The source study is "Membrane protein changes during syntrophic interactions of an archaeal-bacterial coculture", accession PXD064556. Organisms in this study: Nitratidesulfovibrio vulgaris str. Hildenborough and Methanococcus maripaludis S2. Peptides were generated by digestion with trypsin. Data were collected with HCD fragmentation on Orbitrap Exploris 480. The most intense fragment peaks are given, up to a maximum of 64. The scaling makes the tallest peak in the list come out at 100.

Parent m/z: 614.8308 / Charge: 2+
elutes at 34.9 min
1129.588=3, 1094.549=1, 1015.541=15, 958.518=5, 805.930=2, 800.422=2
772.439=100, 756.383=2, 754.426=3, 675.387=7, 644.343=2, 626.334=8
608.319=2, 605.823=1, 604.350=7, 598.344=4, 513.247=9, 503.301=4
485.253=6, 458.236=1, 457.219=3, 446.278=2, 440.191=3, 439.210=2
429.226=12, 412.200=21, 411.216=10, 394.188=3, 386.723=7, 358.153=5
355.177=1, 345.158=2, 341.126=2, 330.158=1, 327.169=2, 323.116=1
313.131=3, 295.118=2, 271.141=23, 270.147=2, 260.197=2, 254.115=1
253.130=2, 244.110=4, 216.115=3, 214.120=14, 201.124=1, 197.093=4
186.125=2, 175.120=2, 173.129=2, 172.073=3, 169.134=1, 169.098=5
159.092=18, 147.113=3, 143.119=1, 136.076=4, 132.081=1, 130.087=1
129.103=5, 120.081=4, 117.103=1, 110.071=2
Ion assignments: 772.439 -> y_7+ | 271.141 -> b_3+ | 412.200 -> int. GWPA | 159.092 -> immonium W | 1015.541 -> y_9+ | 214.120 -> b_2+ | 429.226 -> a_4+ | 513.247 -> int. PATGW | 626.334 -> int. PATGWL | 386.723 -> y_7++ | 604.350 -> y_5+ | 675.387 -> y_6+ | 129.103 -> y_1-H2O+ | 169.098 -> int. PA | 358.153 -> int. NGW | 958.518 -> y_8+ | 503.301 -> y_4+ | 197.093 -> b_2-NH3+ | 244.110 -> int. GW | 754.426 -> y_7-H2O+ | 1129.588 -> y_10+ | 216.115 -> int. GW-CO | 147.113 -> y_1+ | 172.073 -> int. NG | 457.219 -> b_4+ | 440.191 -> b_4-NH3+ | 260.197 -> y_2+ | 253.130 -> b_3-H2O+ | 345.158 -> int. TGW | 446.278 -> y_3+ | 186.125 -> a_2+ | 270.147 -> int. PAT | 439.210 -> b_4-H2O+ | 327.169 -> int. PATG | 130.087 -> y_1-NH3+ | 355.177 -> int. WPA | 254.115 -> b_3-NH3+ | 605.823 -> parent-H2O++
Matches:
* VNGWPATGWLK 99%
Modifications: none; Formula: C59H85N15O14; Calculated monoisotopic mass: 1227.6400 Da; Intensity explained: 83%; Protein: Flagellar hook-associated protein 2 (DVU_0863, Q72DR6); Stretches of unproven order: none